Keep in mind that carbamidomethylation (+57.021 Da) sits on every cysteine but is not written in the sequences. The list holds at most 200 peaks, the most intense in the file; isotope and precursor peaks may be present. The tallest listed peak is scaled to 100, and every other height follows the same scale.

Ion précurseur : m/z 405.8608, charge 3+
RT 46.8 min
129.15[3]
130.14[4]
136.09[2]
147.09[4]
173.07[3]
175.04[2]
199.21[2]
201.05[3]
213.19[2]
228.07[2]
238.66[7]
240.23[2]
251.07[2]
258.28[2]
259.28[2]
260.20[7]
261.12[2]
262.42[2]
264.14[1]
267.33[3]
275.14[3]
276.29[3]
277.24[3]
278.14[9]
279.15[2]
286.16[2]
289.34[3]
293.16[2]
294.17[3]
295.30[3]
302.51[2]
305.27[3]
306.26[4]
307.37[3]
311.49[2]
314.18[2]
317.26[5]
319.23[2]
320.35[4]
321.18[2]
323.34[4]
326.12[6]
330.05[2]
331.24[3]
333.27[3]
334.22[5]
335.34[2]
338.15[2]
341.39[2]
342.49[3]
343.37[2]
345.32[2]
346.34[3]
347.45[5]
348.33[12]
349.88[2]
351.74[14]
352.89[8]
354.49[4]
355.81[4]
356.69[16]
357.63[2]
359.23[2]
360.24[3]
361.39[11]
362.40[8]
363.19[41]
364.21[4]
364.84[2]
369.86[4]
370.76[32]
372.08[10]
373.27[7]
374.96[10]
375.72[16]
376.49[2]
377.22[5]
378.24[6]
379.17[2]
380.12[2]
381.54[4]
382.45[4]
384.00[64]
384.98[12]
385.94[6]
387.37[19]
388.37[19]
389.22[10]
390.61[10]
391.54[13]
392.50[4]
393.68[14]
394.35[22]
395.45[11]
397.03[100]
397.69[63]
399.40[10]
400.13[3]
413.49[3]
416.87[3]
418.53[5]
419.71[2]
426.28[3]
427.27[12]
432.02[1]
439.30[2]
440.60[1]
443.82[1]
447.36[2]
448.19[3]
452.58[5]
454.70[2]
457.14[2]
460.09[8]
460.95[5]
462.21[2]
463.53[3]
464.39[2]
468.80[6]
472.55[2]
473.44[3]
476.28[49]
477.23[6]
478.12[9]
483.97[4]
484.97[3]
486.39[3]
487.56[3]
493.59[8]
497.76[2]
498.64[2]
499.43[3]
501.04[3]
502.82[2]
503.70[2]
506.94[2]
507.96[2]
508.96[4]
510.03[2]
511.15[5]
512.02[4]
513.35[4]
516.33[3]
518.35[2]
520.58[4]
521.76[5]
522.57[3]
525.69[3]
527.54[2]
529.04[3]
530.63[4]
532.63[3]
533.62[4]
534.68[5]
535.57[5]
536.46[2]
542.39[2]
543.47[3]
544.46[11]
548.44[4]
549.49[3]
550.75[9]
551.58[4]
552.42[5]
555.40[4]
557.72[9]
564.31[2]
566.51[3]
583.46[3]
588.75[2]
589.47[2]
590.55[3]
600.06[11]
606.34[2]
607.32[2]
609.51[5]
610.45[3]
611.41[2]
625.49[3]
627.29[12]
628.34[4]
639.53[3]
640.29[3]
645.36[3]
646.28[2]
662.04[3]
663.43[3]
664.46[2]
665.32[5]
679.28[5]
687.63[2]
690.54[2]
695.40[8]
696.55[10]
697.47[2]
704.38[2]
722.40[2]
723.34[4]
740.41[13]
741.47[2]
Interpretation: QHMDDLLSEK [0.99]
Modified residues: none
Chemical formula: C50H82N14O19S
Mass error: +0.4 ppm
Share of listed intensity explained: 23%
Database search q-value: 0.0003
Source protein: Regulatory protein RapG (rapG, O32294)
Protein positions: 311-320
Species: Bacillus subtilis
Neutral mass: 1214.561 Da
Order taken from the database: H2-M3, S8-K10
Interpreted peaks: y(3) at 363.19 | y(3) isotope at 364.21 | b(6) 2+ at 370.76 | b(3) at 397.03 | b(7) 2+ at 427.27 | y(4) at 476.28 | y(4) isotope at 477.23 | y(9) 2+ at 544.46 | b(5) at 627.29 | b(5) isotope at 628.34 | b(6) at 740.41 | b(6) isotope at 741.47

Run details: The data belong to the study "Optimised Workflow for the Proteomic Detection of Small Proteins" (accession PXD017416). Sample species: Bacillus subtilis subsp. subtilis str. 168. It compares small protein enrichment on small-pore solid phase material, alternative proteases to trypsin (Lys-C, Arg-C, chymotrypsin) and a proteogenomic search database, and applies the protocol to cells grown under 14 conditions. The sample: strain: 168 trp+; material: cells; extract: Lys-C digest; method: LTQ Orbitrap Elite, CID. The proteins had been digested by trypsin. Acquired with CID fragmentation. The fragment scans are low resolution (about ±0.5 m/z).